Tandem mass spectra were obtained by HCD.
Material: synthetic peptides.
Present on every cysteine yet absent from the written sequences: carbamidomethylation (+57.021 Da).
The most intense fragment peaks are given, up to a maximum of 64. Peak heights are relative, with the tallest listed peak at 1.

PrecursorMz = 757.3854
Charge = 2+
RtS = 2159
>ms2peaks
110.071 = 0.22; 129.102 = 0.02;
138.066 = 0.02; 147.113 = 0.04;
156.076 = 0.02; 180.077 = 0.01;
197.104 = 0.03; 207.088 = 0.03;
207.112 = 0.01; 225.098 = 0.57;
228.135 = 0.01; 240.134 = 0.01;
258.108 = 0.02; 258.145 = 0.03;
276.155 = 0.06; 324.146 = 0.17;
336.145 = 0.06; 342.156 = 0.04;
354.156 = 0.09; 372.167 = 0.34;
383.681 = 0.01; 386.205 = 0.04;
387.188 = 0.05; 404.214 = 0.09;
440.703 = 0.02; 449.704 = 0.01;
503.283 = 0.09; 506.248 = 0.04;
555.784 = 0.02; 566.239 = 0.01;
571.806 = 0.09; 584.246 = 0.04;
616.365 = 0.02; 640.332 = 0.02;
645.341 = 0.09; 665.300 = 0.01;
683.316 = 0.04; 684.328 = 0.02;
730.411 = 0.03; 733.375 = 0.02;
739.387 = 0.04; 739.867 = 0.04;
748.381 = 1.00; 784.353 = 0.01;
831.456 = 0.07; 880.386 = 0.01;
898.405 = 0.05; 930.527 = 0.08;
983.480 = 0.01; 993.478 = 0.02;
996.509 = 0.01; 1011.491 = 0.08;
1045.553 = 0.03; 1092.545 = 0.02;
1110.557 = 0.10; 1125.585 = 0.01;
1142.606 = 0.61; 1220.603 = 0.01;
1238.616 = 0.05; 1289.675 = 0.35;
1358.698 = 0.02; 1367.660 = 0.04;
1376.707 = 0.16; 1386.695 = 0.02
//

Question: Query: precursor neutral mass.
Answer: Applying (m/z − 1.00728) × 2 yields 1512.756 Da.

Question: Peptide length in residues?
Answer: Residue count: 13.

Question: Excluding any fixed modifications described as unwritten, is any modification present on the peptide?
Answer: No, nothing to report.

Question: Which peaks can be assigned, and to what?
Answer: 748.381 (precursor-18^2), 1142.606 (y10), 225.098 (b2), 1289.675 (y11), 372.167 (b3), 110.071 (H immonium), 1376.707 (y12), 1110.557 (b10), 503.283 (y4), 354.156 (b3-18), 645.341 (y11^2), 571.806 (y10^2), 404.214 (y3), 1011.491 (b9), 930.527 (y8), 831.456 (y7), 276.155 (y2), 387.188 (y3-17), 1238.616 (b11), 898.405 (b8), 506.248 (b9^2), 386.205 (y3-18), 584.246 (b5), 147.113 (y1), 683.316 (b6), 1367.660 (b12), 207.088 (b2-18), 197.104 (a2), 258.145 (y2-18), 1045.553 (y9), 730.411 (y6), 1092.545 (b10-18), 555.784 (b10^2), 640.332 (internal-PDVTNI), 616.365 (y5), 993.478 (b9-18), 129.102 (y1-18), 684.328 (b12^2), 440.703 (b8-18^2), 258.108 (internal-QE), 1358.698 (y12-18), 228.135 (internal-NI), 449.704 (b8^2), 566.239 (b5-18), 665.300 (b6-18), 1220.603 (b11-18), 1125.585 (y10-17), 383.681 (b7-18^2)

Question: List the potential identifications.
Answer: HSFPDVTNIVQEK (near certain)

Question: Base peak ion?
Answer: The annotation at m/z 748.381 is precursor-18^2, which stands for the whole peptide after loss of water.